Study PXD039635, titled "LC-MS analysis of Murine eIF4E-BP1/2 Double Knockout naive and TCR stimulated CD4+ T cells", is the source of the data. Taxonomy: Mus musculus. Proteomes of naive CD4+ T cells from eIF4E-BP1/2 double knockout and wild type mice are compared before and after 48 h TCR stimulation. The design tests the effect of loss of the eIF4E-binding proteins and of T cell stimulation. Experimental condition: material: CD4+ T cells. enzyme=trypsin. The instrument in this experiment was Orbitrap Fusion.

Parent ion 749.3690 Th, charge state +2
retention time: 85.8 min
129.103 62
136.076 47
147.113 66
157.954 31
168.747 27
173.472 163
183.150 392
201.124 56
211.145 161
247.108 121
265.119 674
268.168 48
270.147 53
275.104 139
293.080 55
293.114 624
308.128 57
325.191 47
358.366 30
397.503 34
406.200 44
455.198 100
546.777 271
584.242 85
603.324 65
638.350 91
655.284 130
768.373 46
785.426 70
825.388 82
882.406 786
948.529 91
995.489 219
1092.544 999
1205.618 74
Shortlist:
1. EYLPIGGLAEFC[Carboxymethyl]K - firm, 99%
Modifications: carboxymethylation on C12 | Formula: C69H104N14O21S | Mass error: +0.9 ppm | Share of listed intensity explained: 86% | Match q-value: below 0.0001 | Neutral mass: 1496.723 Da | Order not shown by the fragments: E1-Y2
Peak identities:
129.103 62 (y1-H2O)
136.076 47 (imm(Y))
147.113 66 (y1)
157.954 31 (unassigned)
168.747 27 (unassigned)
173.472 163 (unassigned)
183.150 392 (int. LP-CO)
201.124 56 (unassigned)
211.145 161 (int. LP)
247.108 121 (unassigned)
265.119 674 (a2)
268.168 48 (int. PIG)
270.147 53 (unassigned)
275.104 139 (b2-H2O)
293.080 55 (unassigned)
293.114 624 (b2)
308.128 57 (y2)
325.191 47 (unassigned)
358.366 30 (unassigned)
397.503 34 (unassigned)
406.200 44 (b3)
455.198 100 (y3)
546.777 271 (y10 2+)
584.242 85 (y4)
603.324 65 (y11 2+)
638.350 91 (unassigned)
655.284 130 (y5)
768.373 46 (y6)
785.426 70 (unassigned)
825.388 82 (y7)
882.406 786 (y8)
948.529 91 (unassigned)
995.489 219 (y9)
1092.544 999 (y10)
1205.618 74 (y11)